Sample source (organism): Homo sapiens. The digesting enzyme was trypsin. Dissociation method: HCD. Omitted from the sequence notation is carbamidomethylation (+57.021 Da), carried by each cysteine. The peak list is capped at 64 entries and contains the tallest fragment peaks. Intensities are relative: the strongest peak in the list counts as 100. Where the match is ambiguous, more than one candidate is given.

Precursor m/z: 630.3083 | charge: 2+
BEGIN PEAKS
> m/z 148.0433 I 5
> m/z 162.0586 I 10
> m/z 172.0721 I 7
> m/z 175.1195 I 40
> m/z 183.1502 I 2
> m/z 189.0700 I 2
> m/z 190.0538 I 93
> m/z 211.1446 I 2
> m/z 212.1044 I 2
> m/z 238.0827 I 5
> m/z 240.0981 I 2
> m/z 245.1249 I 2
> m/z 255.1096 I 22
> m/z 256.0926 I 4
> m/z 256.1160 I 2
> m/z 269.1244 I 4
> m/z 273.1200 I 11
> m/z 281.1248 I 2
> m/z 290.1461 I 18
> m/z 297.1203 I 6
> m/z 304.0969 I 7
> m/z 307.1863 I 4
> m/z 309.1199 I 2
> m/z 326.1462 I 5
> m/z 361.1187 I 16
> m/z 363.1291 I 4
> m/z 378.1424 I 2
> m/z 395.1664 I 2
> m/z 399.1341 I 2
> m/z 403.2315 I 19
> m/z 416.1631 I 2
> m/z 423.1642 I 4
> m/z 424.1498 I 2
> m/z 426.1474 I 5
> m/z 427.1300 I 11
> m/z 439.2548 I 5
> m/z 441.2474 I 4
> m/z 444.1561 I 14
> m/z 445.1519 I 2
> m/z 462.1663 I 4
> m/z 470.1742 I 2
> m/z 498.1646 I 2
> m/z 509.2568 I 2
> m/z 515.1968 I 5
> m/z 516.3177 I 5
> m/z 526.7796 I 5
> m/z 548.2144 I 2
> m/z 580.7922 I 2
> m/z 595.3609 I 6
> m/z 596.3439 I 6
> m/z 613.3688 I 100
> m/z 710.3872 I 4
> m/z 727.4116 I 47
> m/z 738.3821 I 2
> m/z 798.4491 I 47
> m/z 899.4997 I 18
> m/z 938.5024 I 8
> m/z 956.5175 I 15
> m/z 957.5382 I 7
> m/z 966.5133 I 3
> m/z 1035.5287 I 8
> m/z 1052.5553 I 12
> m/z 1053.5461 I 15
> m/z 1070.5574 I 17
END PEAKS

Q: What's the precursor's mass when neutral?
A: Subtract 1.00728 from the m/z and multiply the result by 2: 1258.602 Da.

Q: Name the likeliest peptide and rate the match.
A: [Acetyl]-M[Oxidation]NGTANPLLDR [confident, 99%]

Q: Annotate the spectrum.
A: 162.0586 a1, 172.0721 NG internal, 175.1195 y1, 183.1502 PL-CO internal, 190.0538 b1, 211.1446 PL internal, 212.1044 NP internal, 240.0981 b2-CH4SO, 273.1200 y2-NH3, 290.1461 y2, 297.1203 b3-CH4SO, 304.0969 b2, 307.1863 y5^2, 361.1187 b3, 403.2315 y3, 439.2548 PLLD internal, 441.2474 y8-H2O^2, 444.1561 b4-H2O, 462.1663 b4, 515.1968 b5-H2O, 516.3177 y4, 526.7796 y10-H2O^2, 595.3609 y5-H2O, 596.3439 y5-NH3, 613.3688 y5, 710.3872 y6-NH3, 727.4116 y6, 798.4491 y7, 899.4997 y8, 938.5024 y9-H2O, 956.5175 y9, 1052.5553 y10-H2O, 1070.5574 y10